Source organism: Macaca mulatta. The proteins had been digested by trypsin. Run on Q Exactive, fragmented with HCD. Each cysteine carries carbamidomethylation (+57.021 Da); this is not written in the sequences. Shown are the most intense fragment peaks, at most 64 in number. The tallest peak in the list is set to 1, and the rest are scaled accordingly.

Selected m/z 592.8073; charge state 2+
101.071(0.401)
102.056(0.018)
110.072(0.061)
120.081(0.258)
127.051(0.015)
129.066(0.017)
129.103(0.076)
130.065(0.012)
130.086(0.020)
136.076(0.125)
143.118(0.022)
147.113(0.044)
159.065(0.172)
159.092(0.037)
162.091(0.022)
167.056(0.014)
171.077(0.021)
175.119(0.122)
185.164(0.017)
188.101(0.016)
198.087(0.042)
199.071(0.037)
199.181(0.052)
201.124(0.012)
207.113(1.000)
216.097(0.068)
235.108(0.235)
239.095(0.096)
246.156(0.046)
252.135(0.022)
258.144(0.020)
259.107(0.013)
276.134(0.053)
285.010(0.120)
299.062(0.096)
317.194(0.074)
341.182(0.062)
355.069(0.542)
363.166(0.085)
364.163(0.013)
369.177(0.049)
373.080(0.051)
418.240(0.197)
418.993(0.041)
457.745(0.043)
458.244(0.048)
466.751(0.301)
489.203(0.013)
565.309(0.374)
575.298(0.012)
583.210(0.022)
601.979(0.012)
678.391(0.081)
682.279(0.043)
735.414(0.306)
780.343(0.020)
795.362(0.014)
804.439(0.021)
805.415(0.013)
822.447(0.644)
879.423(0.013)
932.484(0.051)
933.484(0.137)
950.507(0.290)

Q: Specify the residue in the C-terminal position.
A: It is arginine (R).

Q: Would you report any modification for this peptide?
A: No, none.

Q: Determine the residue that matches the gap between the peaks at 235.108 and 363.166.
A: The gap equals 128.058 and corresponds to glutamine (Q), which has a residue mass of 128.059.

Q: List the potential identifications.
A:
- SFQSGLFTAAR | 0.99

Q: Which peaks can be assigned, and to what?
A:
101.071  immonium Q
120.081  immonium F
175.119  y_1
188.101  QS-CO internal
198.087  QS-H2O internal
207.113  a_2
216.097  QS internal
235.108  b_2
246.156  y_2
258.144  SGL internal
276.134  FQ internal
317.194  y_3
363.166  b_3
418.240  y_4
466.751  y_9-H2O^2
565.309  y_5
678.391  y_6
735.414  y_7
804.439  y_8-H2O
805.415  y_8-NH3
822.447  y_8
933.484  y_9-NH3
950.507  y_9

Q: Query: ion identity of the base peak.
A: The peak at m/z 207.113 belongs to a_2, i.e. the first 2 residues (SF), charge 1+, minus CO.

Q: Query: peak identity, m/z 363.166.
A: The annotation at m/z 363.166 is b_3, which stands for the first 3 residues (SFQ), charge 1+.

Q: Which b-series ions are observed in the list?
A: b2 and b3.